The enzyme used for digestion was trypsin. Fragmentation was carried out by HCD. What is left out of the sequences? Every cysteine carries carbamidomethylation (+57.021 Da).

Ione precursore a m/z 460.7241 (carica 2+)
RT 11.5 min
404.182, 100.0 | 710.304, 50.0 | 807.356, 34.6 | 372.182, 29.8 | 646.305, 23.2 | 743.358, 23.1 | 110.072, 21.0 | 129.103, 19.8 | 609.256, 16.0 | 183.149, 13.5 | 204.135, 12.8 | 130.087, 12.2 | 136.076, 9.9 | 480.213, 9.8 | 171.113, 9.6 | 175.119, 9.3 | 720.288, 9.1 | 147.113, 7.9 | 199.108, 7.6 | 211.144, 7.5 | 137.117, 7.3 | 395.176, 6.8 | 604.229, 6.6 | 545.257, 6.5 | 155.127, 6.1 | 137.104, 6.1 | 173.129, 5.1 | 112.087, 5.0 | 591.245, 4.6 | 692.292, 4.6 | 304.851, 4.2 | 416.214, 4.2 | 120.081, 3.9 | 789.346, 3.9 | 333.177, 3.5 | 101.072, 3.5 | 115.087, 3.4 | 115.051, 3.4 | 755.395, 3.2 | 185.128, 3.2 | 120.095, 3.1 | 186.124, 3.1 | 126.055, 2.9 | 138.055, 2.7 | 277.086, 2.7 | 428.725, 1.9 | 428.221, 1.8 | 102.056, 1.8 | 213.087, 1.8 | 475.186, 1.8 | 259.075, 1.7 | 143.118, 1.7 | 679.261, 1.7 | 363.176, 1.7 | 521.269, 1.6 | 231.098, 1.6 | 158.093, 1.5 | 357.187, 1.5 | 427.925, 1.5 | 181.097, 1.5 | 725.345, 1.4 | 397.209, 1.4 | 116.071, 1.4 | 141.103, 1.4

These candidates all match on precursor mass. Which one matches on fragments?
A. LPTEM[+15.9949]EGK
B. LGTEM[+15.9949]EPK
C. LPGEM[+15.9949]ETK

LPTEM[+15.9949]EGK, choice A. Count of matched b and y ions: 9 for A, 4 for B and 6 for C.

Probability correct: 0.99
Annotated peaks: imm(E) = 102.056 | y(1)-H2O = 129.103 | y(1)-NH3 = 130.087 | y(1) = 147.113 | PT-CO internal = 171.113 | PT-H2O internal = 181.097 | a(2) = 183.149 | y(2)-H2O = 186.124 | PT internal = 199.108 | y(2) = 204.135 | b(2) = 211.144 | TE-H2O internal = 213.087 | TE internal = 231.098 | EM[+15.9949]-H2O internal = 259.075 | EM[+15.9949] internal = 277.086 | y(3) = 333.177 | y(7)-CH4SO^2 = 372.182 | y(7)-H2O^2 = 395.176 | y(7)^2 = 404.182 | y(4)-CH4SO = 416.214 | precursor-CH4SO^2 = 428.725 | PTEM[+15.9949] internal = 475.186 | y(4) = 480.213 | y(5)-CH4SO = 545.257 | y(5)-H2O = 591.245 | PTEM[+15.9949]E internal = 604.229 | y(5) = 609.256 | y(6)-CH4SO = 646.305 | y(6)-H2O = 692.292 | y(6) = 710.304 | y(7)-CH4SO = 743.358 | y(7)-H2O = 789.346 | y(7) = 807.356